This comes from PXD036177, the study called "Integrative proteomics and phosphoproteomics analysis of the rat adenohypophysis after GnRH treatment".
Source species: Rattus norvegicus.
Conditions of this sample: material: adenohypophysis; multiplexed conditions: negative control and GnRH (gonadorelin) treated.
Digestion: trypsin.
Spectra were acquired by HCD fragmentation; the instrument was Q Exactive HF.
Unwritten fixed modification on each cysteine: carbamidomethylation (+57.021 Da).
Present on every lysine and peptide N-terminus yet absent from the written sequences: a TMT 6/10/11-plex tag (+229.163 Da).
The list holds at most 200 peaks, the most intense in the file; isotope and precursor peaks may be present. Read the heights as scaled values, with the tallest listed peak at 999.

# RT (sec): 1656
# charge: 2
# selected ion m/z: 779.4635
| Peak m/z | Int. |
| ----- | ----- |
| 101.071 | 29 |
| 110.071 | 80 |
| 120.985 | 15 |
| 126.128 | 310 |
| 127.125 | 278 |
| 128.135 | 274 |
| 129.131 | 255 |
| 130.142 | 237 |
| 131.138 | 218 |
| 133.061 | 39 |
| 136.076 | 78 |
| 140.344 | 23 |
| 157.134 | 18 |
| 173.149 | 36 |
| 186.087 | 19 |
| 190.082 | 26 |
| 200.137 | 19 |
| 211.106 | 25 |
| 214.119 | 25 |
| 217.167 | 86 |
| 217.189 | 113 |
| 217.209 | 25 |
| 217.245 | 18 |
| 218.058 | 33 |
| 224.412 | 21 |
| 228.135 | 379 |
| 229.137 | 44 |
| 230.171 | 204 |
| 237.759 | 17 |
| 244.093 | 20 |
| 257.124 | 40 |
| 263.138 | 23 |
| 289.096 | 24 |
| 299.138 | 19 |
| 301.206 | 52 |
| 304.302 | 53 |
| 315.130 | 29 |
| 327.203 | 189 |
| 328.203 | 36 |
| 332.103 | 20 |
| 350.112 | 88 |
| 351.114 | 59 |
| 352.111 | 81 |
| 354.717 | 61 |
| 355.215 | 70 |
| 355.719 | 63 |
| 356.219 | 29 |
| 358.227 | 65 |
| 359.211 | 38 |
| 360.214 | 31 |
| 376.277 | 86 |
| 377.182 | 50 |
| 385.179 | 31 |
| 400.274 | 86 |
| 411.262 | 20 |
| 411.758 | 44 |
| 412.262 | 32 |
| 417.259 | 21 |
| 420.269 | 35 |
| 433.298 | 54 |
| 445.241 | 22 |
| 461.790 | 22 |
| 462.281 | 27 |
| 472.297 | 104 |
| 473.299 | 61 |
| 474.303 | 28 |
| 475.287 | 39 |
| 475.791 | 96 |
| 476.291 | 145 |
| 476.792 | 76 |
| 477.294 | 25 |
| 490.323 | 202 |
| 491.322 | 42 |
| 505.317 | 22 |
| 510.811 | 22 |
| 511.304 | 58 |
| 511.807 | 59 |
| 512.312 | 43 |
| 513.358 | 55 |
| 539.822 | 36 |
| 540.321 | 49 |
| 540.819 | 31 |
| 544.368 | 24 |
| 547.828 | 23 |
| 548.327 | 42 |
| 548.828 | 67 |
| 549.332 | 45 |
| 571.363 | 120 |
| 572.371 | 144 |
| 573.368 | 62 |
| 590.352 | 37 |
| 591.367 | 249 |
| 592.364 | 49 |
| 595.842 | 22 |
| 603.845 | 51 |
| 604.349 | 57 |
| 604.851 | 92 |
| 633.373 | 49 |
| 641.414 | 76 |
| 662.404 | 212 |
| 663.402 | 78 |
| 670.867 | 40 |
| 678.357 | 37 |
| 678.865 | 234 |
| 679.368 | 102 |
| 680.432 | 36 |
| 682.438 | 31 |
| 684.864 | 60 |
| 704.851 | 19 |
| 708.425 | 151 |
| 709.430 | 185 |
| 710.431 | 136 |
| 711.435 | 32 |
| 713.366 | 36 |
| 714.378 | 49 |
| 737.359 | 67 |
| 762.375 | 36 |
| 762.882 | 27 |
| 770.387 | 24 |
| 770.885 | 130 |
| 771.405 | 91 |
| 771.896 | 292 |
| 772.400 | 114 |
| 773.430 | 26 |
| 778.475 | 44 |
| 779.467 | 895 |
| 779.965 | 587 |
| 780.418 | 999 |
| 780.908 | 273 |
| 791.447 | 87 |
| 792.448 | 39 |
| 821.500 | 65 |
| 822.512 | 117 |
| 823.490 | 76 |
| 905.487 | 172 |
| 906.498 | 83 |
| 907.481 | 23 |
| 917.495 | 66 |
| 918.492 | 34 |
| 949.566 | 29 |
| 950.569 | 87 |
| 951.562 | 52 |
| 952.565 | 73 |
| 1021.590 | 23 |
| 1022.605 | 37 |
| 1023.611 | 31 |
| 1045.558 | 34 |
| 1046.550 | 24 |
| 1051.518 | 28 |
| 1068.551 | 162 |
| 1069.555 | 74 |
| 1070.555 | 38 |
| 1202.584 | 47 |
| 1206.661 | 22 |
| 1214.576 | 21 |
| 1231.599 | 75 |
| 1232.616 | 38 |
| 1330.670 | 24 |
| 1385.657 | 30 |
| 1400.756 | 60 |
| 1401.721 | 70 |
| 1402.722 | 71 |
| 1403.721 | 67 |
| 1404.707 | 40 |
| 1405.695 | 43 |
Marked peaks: 376.277 y1; 505.317 y2; 633.373 y3; 917.495 y5; 1045.558 y6; 301.206 b1; 400.274 b2; 513.358 b3; 641.414 b4; 101.071 Imm-Q; 110.071 Imm-H; 230.171 intact tag; 126.128 tag reporter; 127.125 tag reporter; 128.135 tag reporter; 129.131 tag reporter; 130.142 tag reporter; 131.138 tag reporter; 918.492 y5 isotope
Best match: AVIQHFQEK
Chance of being right: 90%
Mods: only the fixed ones; Chemical formula: C66[13C]8H118N16[15N]2O18; Precursor neutral mass: 1556.912 Da; Order taken from the database: H5-F6